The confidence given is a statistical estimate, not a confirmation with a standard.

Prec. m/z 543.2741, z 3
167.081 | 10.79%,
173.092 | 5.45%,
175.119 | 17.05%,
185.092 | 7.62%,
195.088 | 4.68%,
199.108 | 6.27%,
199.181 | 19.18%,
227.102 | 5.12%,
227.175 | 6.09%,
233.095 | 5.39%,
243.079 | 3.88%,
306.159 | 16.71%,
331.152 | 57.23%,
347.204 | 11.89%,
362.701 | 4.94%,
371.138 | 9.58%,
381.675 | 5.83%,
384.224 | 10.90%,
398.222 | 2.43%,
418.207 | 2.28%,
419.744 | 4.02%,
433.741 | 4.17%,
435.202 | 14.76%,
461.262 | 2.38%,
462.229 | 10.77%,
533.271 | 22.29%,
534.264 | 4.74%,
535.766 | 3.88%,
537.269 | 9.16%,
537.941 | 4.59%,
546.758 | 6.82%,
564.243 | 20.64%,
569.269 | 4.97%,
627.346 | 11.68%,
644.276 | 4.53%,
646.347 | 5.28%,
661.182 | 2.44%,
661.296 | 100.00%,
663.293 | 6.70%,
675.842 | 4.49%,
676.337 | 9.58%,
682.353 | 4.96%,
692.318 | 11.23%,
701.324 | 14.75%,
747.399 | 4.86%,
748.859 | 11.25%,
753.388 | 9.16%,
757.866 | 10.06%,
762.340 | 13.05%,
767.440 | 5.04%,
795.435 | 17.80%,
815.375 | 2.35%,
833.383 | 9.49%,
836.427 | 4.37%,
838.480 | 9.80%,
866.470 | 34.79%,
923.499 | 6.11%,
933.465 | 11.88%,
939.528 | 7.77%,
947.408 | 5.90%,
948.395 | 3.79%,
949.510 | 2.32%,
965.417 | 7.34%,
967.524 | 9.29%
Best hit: LLDREPAATPEEMR
How sure: 0.99
Monoisotopic mass: 1626.8036 Da
Source protein: hydroxymethylpyrimidine kinase (Pden_0042, A1AY15)
Measured neutral mass: 1626.800 Da
Peak identities: 661.30 -> y5 | 331.15 -> y5^2 | 866.47 -> b8 | 564.24 -> y4 | 199.18 -> a2 | 795.44 -> b7 | 175.12 -> y1 | 306.16 -> y2 | 435.20 -> y3 | 701.32 -> y12^2 | 762.34 -> y6 | 627.35 -> b5 | 748.86 -> y13-18^2 | 692.32 -> y12-18^2 | 757.87 -> y13^2 | 838.48 -> a8 | 833.38 -> y7 | 967.52 -> b9 | 537.27 -> prec-18^3 | 939.53 -> a9 | 199.11 -> internal TP | 227.18 -> b2 | 381.68 -> y6^2 | 173.09 -> internal AT | 227.10 -> internal EP | 767.44 -> a7 | 362.70 -> b6^2 | 644.28 -> y5-17 | 433.74 -> b8^2 | 398.22 -> b7^2 | 815.38 -> y7-18 | 949.51 -> b9-18
Another precursor seems to contribute: EMQLGHGETIADTAR (3+, m/z 543.59): 347.20 -> y3 | 462.23 -> y4 | 533.27 -> y5 | 646.35 -> y6 | 747.40 -> y7 | 933.47 -> y9

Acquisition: The sample analysed here came from Paracoccus denitrificans SD1. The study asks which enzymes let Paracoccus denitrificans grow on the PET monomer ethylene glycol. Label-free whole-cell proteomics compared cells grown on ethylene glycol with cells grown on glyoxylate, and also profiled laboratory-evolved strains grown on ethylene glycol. Conditions of this sample: material: cells. The digestion used trypsin. These are HCD spectra acquired on Orbitrap Exploris 480.